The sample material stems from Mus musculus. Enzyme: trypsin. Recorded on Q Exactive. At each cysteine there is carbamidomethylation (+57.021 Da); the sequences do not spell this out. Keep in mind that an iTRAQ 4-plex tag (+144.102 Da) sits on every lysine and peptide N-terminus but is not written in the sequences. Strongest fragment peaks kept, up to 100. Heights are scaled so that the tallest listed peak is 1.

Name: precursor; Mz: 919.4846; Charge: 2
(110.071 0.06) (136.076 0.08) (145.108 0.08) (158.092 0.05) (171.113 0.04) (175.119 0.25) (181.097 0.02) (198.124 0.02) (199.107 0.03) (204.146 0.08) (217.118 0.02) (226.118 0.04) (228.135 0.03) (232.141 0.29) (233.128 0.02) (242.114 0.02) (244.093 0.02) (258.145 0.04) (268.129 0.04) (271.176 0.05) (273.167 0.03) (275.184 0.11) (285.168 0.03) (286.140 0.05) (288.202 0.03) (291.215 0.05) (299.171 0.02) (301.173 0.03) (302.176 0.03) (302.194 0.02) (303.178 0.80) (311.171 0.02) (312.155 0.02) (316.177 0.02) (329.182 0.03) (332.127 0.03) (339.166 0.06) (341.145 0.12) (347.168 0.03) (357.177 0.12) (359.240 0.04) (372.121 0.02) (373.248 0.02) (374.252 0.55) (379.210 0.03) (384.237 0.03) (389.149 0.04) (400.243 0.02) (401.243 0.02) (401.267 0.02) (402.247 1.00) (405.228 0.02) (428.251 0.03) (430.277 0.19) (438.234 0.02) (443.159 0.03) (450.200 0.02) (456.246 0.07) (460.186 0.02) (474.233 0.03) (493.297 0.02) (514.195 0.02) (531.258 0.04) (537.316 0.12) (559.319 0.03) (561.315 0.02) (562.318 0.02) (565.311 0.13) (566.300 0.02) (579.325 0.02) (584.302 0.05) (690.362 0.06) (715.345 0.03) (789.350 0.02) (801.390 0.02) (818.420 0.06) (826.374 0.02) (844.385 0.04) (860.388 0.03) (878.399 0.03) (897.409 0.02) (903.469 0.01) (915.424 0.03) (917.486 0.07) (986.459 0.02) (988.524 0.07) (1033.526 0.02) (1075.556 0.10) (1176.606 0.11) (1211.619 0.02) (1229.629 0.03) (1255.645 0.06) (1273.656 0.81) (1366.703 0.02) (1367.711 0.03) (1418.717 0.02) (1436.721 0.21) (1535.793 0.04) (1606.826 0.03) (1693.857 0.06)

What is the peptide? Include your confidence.
#1 SAVYPTSAVQMEAALR (almost certain)

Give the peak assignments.
y1 175.119; y2 288.202; y3 359.240; y4 430.277; y5 559.319; y6 690.362; y7 818.420; y8 917.486; y9 988.524; y10 1075.556; y11 1176.606; y12 1273.656; y13 1436.721; y14 1535.793; y15 1606.826; b1 232.141; b2 303.178; b3 402.247; b4 565.311; y1-NH3 158.092; y2-NH3 271.176; y7-NH3 801.390; y12-H2O 1255.645; y13-H2O 1418.717; b2-H2O 285.168; b3-H2O 384.237; b8-H2O 903.469; a1 204.146; a2 275.184; a3 374.252; a4 537.316; int AV 171.113; int PT-H2O 181.097; int PT 199.107; int VQ 228.135; int SAV 258.145; int PTS-H2O 268.129; int PTS 286.140; int AVQ 299.171; int MEA 332.127; int PTSA 357.177; int QME 389.149; int PTSAV 456.246; int QMEA 460.186; int PTSAVQ 584.302; immonium Y 136.076; tag ion 145.108

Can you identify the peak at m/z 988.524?
The ion at m/z 988.524 is y9, corresponding to the last 9 residues (AVQMEAALR), charge 1+.

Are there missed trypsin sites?
No, none.